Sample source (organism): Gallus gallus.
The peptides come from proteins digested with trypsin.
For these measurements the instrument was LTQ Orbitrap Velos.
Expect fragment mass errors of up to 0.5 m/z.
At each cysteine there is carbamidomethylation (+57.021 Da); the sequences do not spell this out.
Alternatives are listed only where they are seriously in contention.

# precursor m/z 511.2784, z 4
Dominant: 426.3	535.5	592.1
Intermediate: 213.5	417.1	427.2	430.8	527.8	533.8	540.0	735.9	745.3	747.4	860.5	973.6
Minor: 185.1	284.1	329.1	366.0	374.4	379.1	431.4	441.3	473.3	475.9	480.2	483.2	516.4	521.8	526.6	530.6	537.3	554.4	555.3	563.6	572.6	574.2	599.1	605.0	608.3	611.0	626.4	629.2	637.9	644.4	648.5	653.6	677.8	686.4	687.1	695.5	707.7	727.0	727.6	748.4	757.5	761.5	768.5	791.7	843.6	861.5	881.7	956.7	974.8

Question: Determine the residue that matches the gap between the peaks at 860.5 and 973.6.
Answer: Spacing 113.1 -> leucine or isoleucine (L/I), residue mass 113.1.

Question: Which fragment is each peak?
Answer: 426.3: y4; 427.2: y4 isotope; 430.8: b7(2+); 535.5: y10(2+); 537.3: y5-NH3; 554.4: y5; 555.3: y5 isotope; 592.1: y11(2+); 637.9: b11(2+); 648.5: y12(2+); 653.6: y6; 695.5: b12(2+); 735.9: b13-H2O(2+); 745.3: b13(2+); 747.4: b6; 748.4: b6 isotope; 768.5: y7; 860.5: b7; 861.5: b7 isotope; 973.6: b8

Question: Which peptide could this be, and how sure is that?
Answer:
1. LVYENQLISTIDVQPGPR (0.99)

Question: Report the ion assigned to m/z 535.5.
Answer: It is y10(2+) at m/z 535.5: the last 10 residues (STIDVQPGPR), charge 2+.

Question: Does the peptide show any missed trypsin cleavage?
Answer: Zero.